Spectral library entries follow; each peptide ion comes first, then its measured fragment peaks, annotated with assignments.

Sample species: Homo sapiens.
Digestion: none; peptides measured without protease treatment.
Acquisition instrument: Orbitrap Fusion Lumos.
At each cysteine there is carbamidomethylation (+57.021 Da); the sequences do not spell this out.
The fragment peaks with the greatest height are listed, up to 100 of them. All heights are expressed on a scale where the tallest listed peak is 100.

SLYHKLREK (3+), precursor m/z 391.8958
-----
"110.0713","13.9" <immonium H>
"128.1069","2.0"
"130.0861","1.3" <y(1)-NH3>
"136.0756","13.0" <immonium Y>
"147.1126","1.8" <y(1)>
"149.0231","8.4"
"166.0610","6.1"
"167.0339","1.4"
"173.1283","65.4" <a(2)>
"183.1490","1.5"
"201.1231","5.6" <b(2)>
"228.1129","2.7"
"249.1594","3.4"
"251.1497","1.7"
"257.1967","13.2"
"273.1342","11.0" <int YH-CO>
"275.2073","1.7"
"284.1025","9.7"
"301.1288","27.0" <int YH>
"339.2379","1.1"
"347.1817","5.4"
"365.1923","17.0"
"396.7447","4.6" <y(6)-H2O++>
"398.2867","1.2" <int KLR>
"403.3017","2.2"
"414.2136","1.5" <int LYH>
"417.2449","3.8"
"429.2231","1.9" <int YHK>
"432.2556","4.4" <y(3)>
"452.2968","1.4"
"462.2447","2.9"
"467.3326","1.0"
"478.2759","5.8" <y(7)-H2O++>
"478.7698","6.8" <y(7)-NH3++>
"515.2802","1.7"
"527.3296","2.4" <y(4)-H2O>
"528.3124","3.3" <y(4)-NH3>
"531.3134","4.5"
"533.3181","4.7"
"542.3078","1.6" <int LYHK>
"545.3398","36.8" <y(4)>
"613.4391","14.1"
"655.4254","3.2" <y(5)-H2O>
"656.4086","8.3" <y(5)-NH3>
"664.3832","2.7"
"673.4346","76.2" <y(5)>
"682.3989","22.2"
"793.4668","9.4" <y(6)-NH3>
"799.4557","1.7"
"810.4936","100.0" <y(6)>
"820.4737","1.4"
"827.4493","1.5"
"828.4445","1.7"
"845.4622","19.6"
"921.4927","1.1"
"938.5181","8.4"
"958.5519","3.1"
"973.5554","89.3" <y(7)>
"1027.5634","2.0" <b(8)>
"1045.5753","5.9"
"1051.6039","1.4"
"1068.6273","2.4" <y(8)-H2O>
"1086.6399","25.9" <y(8)>
"1155.6587","3.4"
"1173.6698","7.1" <parent>
-----
Confidence: 99%